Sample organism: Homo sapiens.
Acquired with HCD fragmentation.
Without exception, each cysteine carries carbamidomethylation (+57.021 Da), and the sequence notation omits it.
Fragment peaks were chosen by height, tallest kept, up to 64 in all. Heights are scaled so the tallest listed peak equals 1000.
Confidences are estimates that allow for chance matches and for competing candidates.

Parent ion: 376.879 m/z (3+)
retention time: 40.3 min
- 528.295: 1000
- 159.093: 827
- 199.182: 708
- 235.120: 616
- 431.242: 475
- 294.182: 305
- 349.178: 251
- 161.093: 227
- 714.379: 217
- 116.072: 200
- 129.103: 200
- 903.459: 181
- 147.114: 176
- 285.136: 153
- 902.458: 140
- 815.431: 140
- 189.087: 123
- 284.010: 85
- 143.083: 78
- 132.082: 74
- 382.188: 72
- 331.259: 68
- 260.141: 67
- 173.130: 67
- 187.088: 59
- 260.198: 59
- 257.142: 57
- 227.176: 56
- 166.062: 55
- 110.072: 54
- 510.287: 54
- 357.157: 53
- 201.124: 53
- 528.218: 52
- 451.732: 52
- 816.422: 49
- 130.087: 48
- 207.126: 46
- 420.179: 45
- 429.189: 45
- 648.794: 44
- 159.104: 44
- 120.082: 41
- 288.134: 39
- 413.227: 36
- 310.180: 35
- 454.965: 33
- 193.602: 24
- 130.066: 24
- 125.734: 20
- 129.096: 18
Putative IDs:
* IISTWPHFK (0.99)
Share of listed intensity explained: 82%
What each peak is: y4 528.295, imm. W 159.093, a2 199.182, int(PH) 235.120, y3 431.242, y2 294.182, y5-NH3++ 349.178, int(ST-CO) 161.093, y5 714.379, y1-H2O 129.103, y1 147.114, int(HF) 285.136, y7 902.458, y6 815.431, int(ST) 189.087, int(PHF) 382.188, int(TW-CO) 260.141, int(IS-CO) 173.130, int(HF-CO) 257.142, b2 227.176, imm. H 110.072, y4-H2O 510.287, int(IS) 201.124, y7++ 451.732, y1-NH3 130.087, int(PH-CO) 207.126, imm. F 120.082, int(TW) 288.134